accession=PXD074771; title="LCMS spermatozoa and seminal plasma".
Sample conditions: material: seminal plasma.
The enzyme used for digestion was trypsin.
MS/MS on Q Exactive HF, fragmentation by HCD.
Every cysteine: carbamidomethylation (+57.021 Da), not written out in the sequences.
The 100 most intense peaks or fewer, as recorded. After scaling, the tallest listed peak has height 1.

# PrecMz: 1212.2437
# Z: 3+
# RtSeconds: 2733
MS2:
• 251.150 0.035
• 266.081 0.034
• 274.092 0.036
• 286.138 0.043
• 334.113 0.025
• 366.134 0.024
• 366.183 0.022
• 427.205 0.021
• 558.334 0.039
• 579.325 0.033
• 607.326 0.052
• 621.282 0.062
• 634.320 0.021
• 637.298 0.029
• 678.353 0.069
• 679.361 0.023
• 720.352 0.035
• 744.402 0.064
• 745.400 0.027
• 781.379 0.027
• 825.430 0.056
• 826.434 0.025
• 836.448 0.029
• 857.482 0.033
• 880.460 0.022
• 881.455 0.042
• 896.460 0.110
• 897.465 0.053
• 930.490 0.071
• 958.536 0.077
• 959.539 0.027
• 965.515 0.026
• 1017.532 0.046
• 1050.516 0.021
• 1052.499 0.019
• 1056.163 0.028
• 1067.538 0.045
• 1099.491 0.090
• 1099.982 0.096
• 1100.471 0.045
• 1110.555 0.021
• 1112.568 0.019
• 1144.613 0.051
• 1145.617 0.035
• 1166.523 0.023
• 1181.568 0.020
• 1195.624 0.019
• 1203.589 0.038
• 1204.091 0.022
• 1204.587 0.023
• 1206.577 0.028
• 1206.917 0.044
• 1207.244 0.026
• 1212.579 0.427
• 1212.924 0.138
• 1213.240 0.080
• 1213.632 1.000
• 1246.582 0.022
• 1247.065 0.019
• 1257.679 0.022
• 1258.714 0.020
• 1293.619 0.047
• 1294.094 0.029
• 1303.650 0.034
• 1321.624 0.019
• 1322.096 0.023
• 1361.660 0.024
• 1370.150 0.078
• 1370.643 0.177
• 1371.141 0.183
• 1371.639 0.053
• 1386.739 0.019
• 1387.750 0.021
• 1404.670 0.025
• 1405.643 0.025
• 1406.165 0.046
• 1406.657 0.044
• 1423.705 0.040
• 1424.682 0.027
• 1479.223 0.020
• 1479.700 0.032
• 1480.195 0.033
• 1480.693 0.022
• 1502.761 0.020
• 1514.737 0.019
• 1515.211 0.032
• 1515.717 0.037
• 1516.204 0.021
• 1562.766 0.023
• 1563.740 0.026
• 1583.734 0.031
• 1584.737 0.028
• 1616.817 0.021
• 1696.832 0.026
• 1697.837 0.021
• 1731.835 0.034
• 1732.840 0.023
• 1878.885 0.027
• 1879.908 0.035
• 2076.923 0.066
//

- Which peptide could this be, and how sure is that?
  DGLLAHAFAPGPGVGGDSHFDDDELWTLGEGQVVR
Estimated confidence: confident, 99%

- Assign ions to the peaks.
  b3: 286.138
y5: 558.334
a6: 579.325
b6: 607.326
b7: 678.353
b7 iso1: 679.361
y7: 744.402
y7 iso1: 745.400
b8: 825.430
b8 iso1: 826.434
y8: 857.482
b9: 896.460
b9 iso1: 897.465
y9: 958.536
y9 iso1: 959.539
b11: 1050.516
y10: 1144.613
y10 iso1: 1145.617
y21^2+: 1166.523
precursor-NH3^3+: 1206.577
precursor-NH3^3+ iso1: 1206.917
precursor-NH3^3+ iso2: 1207.244
y11: 1257.679
y25^2+: 1321.624
y26^2+: 1370.150
y26^2+ iso1: 1370.643
y26^2+ iso2: 1371.141
y26^2+ iso3: 1371.639
y12: 1386.739
y12 iso1: 1387.750
y27^2+: 1405.643
y29^2+: 1514.737
y14: 1616.817
y15: 1731.835
y15 iso1: 1732.840
y16: 1878.885

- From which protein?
  72 kDa type IV collagenase (MMP2, A0A3Q2H348), residues 189 to 223; it is shared, with other genes numbering 2.

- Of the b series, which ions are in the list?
  b3, b6, b7, b8, b9 and b11.